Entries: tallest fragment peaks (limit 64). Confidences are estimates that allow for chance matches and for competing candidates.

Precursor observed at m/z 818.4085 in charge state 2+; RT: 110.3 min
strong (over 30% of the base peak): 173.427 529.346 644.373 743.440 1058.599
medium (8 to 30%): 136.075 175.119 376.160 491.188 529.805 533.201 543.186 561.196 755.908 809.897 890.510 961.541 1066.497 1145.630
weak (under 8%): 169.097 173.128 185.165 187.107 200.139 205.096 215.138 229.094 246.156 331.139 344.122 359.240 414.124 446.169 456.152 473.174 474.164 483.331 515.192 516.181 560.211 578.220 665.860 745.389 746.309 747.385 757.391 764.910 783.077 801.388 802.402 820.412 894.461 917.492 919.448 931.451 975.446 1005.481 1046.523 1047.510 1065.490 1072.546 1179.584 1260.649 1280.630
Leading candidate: FGGNDSPAFVN[Deamidated]GILAR (firm, 99%)
Mods: deamidation on N11; Theoretical neutral mass: 1634.8053 Da; Mass error: -1.7 ppm; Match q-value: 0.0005; Organism: Enterocloster citroniae; Order not fixed by the main ion series: F1-G2, G3-N4, G12-I13
Interpreted peaks: 169.097 internal PA, 175.119 y1, 205.096 b2, 229.094 internal GGN, 246.156 y2, 344.122 internal GGND, 359.240 y3, 376.160 b4, 473.174 b5-H2O, 474.164 b5-NH3, 491.188 b5, 529.346 y5, 529.805 y10++, 560.211 b6-H2O, 561.196 b6-NH3, 578.220 b6, 644.373 y6, 743.440 y7, 746.309 b8, 809.897 prec-NH3++, 890.510 y8, 961.541 y9, 1058.599 y10, 1145.630 y11, 1260.649 y12

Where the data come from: Sample conditions: material: cell lysate; treatment: vehicle (DMSO); time: 4 h. The proteins underwent trypsin digestion. Instrument of acquisition: Orbitrap Fusion.